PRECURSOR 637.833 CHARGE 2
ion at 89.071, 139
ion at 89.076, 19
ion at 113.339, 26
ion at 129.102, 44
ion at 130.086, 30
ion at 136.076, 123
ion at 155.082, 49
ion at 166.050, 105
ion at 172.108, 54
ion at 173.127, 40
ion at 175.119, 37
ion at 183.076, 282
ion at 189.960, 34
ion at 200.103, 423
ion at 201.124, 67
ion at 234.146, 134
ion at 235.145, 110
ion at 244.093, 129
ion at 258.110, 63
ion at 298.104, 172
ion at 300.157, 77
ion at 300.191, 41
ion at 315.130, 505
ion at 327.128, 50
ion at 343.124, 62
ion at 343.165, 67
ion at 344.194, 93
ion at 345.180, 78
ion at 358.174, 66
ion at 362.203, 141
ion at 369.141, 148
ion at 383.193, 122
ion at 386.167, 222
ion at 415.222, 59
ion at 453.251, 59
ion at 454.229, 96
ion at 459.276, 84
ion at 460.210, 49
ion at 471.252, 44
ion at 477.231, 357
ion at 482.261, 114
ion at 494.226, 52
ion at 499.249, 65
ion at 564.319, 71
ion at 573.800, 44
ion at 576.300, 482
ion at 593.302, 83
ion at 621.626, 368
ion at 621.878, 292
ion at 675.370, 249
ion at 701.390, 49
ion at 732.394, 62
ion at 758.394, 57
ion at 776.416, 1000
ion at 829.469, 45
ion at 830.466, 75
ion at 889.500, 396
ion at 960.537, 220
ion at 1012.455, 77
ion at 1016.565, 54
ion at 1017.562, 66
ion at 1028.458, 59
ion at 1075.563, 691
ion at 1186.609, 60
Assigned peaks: 234.15 y2 | 362.20 y3 | 477.23 y4 | 576.30 y5 | 675.37 y6 | 776.42 y7 | 889.50 y8 | 960.54 y9 | 1075.56 y10 | 200.10 b2 | 315.13 b3 | 386.17 b4 | 499.25 b5 | 129.10 y1-H2O | 130.09 y1-NH3 | 344.19 y3-H2O | 345.18 y3-NH3 | 183.08 b2-NH3 | 298.10 b3-NH3 | 369.14 b4-NH3 | 172.11 a2 | 358.17 a4 | 173.13 internal TV-CO | 201.12 internal TV | 244.09 internal QD | 300.16 internal DAI | 300.19 internal TVV | 343.17 internal VDQ | 415.22 internal TVVD
Sequence: AQDAITVVDQSK
Confidence: 0.99
PTMs: none | Calculated monoisotopic mass: 1273.6514 Da | Explained intensity: 69% | Protein match: Cysteine repeat modular protein B (TGRH88_015880, A0A7J6KC99) | Protein positions: 4585-4596 | Taxon: Toxoplasma gondii | Precursor neutral mass: 1273.651 Da

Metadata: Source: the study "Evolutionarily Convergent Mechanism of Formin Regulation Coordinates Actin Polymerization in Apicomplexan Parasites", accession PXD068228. The sample was prepared from Toxoplasma gondii ME49. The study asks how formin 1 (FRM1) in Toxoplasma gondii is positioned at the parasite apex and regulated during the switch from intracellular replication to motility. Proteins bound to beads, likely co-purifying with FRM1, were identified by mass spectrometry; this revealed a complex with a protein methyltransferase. The proteins underwent trypsin digestion. Data were collected on Orbitrap Eclipse.